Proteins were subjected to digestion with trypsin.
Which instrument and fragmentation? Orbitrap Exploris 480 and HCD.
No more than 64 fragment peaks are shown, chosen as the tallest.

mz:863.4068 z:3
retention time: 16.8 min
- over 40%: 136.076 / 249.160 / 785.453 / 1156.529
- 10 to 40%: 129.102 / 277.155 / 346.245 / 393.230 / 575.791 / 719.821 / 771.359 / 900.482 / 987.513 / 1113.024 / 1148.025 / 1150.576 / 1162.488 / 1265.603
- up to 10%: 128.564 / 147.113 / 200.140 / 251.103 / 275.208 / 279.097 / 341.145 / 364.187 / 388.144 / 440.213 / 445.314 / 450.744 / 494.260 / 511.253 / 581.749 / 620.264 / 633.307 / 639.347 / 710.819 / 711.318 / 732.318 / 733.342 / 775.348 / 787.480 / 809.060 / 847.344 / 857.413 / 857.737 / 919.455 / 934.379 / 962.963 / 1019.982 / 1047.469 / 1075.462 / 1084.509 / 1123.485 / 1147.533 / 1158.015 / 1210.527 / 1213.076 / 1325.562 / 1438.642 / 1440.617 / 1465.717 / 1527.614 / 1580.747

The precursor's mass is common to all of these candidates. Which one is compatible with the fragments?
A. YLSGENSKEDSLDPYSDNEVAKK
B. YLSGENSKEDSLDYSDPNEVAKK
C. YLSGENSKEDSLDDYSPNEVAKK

YLSGENSKEDSLDYSDPNEVAKK, choice B. Matched b and y ions: 24 for A, 30 for B and 26 for C.

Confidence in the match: 99%
Explained peaks: y1 147.113, y2 275.208, y3 346.245, y4 445.314, y7 785.453, y7^2 393.230, y8 900.482, y8^2 450.744, y9 987.513, y9^2 494.260, y10 1150.576, y10^2 575.791, y11 1265.603, y11^2 633.307, y13 1465.717, y14 1580.747, y16^2 919.455, y17^2 962.963, y18^2 1019.982, y19^2 1084.509, y20^2 1113.024, y21^2 1156.529, y21^3 771.359, y22^2 1213.076, b2 277.155, b3 364.187, b8^2 440.213, b10 1123.485, b11 1210.527, b13 1438.642, b13^2 719.821, y1-H2O 129.102, y21-H2O^2 1147.533, y21-NH3^2 1148.025, b13-H2O^2 710.819, a2 249.160, parent-NH3^3 857.737, internal-AK 200.140, internal-YS 251.103, internal-DY 279.097, internal-PNE 341.145, internal-SGEN 388.144, internal-PNEVA 511.253, internal-PNEVAK 639.347, imm(Y) 136.076, b13-H2O^2 M+1 711.318